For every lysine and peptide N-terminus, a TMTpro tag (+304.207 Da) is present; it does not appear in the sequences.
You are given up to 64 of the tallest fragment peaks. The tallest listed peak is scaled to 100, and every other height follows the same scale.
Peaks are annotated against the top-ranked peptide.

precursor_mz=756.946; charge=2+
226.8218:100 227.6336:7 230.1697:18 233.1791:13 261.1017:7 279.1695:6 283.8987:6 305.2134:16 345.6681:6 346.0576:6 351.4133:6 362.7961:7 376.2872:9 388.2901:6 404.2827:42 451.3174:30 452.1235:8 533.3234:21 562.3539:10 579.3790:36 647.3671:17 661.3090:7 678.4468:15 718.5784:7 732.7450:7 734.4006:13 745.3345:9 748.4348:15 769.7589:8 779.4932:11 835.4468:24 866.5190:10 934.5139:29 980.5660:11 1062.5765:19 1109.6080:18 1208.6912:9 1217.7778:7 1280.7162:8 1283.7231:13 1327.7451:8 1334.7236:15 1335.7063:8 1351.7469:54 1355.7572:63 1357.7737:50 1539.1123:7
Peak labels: tag ion (305.2134) | a1 (376.2872) | b1 (404.2827) | y1 (451.3174) | b2 (533.3234) | y2-NH3 (562.3539) | y2 (579.3790) | b3 (647.3671) | y3 (678.4468) | b4 (734.4006) | parent-NH3(2+) (748.4348) | y4 (779.4932) | b5 (835.4468) | y5 (866.5190) | b6 (934.5139) | y6 (980.5660) | b7 (1062.5765) | y7 (1109.6080)
Assignment: VENSTVQK, probability 0.99
Modifications: only the fixed ones
Molecular formula: C53[13C]14H115N13[15N]4O21
Share of listed intensity explained: 42%
Bond coverage: 7 of 7
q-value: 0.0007
Protein match: DUF4423 domain-containing protein (Bd3720, Q6MH41)
Residues: 254-261
Taxon: Bdellovibrio bacteriovorus
Neutral mass: 1511.877 Da
Stretches of unproven order: none

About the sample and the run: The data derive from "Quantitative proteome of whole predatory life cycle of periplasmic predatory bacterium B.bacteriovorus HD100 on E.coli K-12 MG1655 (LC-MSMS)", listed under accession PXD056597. The sample analysed here came from Bdellovibrio bacteriovorus HD100. Cleavage enzyme: trypsin. The measurements were made on Orbitrap Fusion Lumos.